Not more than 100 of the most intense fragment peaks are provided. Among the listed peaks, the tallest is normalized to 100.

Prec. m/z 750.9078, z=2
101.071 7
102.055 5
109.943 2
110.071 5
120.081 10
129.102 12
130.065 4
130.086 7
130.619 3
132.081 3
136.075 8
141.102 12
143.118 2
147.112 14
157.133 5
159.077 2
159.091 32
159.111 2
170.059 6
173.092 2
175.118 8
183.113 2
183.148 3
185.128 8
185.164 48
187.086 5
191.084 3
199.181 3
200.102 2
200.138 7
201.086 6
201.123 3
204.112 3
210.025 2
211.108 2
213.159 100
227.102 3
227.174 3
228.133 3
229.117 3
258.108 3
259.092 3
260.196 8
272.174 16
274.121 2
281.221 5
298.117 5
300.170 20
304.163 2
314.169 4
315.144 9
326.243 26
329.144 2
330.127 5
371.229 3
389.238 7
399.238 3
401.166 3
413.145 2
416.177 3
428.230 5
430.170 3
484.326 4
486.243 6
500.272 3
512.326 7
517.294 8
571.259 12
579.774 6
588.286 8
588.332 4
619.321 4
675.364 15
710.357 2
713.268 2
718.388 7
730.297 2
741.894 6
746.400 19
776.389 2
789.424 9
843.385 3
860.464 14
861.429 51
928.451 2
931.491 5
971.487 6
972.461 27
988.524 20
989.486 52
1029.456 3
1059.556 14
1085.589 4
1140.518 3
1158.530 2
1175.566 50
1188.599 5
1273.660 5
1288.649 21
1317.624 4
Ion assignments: 101.071 imm. Q, 102.055 imm. E, 129.102 y1-H2O, 130.086 y1-NH3, 147.112 y1, 159.077 AS internal, 159.091 imm. W, 185.164 a2, 199.181 LL-CO internal, 200.102 AQ internal, 213.159 b2, 227.174 LL internal, 258.108 QE internal, 260.196 y2, 272.174 LW-CO internal, 300.170 LW internal, 315.144 WQ internal, 326.243 b3, 329.144 AQE internal, 371.229 y3-H2O, 389.238 y3, 416.177 SAQE internal, 428.230 LWQ internal, 430.170 WQD internal, 484.326 a4, 486.243 y9-H2O^2, 500.272 y4-NH3, 512.326 b4, 517.294 y4, 579.774 y10-NH3^2, 588.286 y10^2, 588.332 y5, 675.364 y6, 741.894 precursor-H2O^2, 746.400 y7, 861.429 y8, 972.461 y9-NH3, 989.486 y9, 1158.530 y10-NH3, 1175.566 y10, 1288.649 y11
Top candidate: VLLWQDASAQEIK
Probability correct: 99%
Mods: none; Chemical formula: C68H109N17O21; Calculated mass: 1499.7984 Da; Intensity explained: 69%; Cleavages seen: 11 of 12

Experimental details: Source species: Marchantia polymorpha. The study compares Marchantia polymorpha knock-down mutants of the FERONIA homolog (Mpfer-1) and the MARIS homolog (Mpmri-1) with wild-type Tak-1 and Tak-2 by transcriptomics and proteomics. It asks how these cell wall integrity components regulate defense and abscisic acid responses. The peptides result from digestion with trypsin. Acquisition: HCD on Q Exactive Plus.